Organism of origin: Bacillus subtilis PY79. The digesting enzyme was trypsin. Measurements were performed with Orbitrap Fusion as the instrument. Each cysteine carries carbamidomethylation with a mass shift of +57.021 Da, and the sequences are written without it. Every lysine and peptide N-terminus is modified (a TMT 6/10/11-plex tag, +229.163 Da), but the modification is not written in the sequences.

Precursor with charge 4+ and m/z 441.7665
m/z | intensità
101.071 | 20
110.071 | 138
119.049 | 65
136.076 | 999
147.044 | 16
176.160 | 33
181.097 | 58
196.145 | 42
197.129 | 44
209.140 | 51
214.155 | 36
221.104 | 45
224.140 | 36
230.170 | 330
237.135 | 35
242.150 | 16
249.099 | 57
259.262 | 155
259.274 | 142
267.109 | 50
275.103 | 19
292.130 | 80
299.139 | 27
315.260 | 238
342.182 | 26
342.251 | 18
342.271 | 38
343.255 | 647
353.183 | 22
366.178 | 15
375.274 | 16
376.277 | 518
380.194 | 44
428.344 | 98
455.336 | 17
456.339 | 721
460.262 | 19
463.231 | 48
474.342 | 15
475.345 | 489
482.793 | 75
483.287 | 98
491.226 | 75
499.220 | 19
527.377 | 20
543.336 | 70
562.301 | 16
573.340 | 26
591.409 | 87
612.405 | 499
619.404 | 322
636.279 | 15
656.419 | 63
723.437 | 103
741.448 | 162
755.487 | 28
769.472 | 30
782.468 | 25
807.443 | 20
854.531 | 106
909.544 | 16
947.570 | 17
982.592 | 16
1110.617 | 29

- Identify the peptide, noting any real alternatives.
  IIYYQLEHVK
Reliability: confident, 99%

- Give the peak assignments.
  Imm-Y 136.076, b2 456.339, b1 343.255, y1 376.277, y3 612.405, y2 475.345, cleaved tag 230.170, b3 619.404, a1 315.260, y4 741.448, Imm-H 110.071, y5 854.531, y4-H2O 723.437, y6-NH3²⁺ 483.287, a2 428.344, a3 591.409, internal YQ 292.130, y6-H2O²⁺ 482.793, internal EH-H2O 249.099, internal HV-CO 209.140, internal EH 267.109, internal LEH 380.194, internal QL-CO 214.155, internal HV 237.135, b4 782.468, Imm-Q 101.071, internal QL 242.150, y6 982.592, internal EHV 366.178

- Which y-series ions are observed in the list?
  y1, y2, y3, y4, y5 and y6.